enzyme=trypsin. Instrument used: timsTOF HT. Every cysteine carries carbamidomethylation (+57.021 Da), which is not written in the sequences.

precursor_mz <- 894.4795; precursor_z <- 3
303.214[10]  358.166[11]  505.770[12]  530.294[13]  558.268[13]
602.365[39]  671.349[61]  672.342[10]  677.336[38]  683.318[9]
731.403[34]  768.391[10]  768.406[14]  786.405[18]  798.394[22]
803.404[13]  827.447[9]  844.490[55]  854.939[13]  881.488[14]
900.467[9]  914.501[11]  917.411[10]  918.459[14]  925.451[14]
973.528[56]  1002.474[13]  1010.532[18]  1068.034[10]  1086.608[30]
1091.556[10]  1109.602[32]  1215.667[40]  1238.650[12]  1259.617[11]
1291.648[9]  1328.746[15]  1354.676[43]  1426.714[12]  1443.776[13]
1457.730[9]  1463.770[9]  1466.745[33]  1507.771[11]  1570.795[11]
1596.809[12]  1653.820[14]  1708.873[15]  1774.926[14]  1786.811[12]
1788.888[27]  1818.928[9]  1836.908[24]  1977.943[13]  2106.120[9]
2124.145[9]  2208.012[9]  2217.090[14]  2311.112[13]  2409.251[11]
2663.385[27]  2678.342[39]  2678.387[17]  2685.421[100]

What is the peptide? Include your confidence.
NTRGELPIEVEDLEIEIEGLEKR, probability 99%

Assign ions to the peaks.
[(303.214, "y2"), (505.770, "b9++"), (558.268, "b5"), (602.365, "y5"), (671.349, "b6"), (677.336, "b12++"), (731.403, "y6"), (768.406, "b7"), (798.394, "b14++"), (827.447, "y7-NH3"), (844.490, "y7"), (854.939, "b15++"), (881.488, "b8"), (973.528, "y8"), (1010.532, "b9"), (1086.608, "y9"), (1109.602, "b10"), (1215.667, "y10"), (1238.650, "b11"), (1328.746, "y11"), (1443.776, "y12"), (1466.745, "b13"), (1708.873, "b15"), (2106.120, "y18-H2O"), (2124.145, "y18")]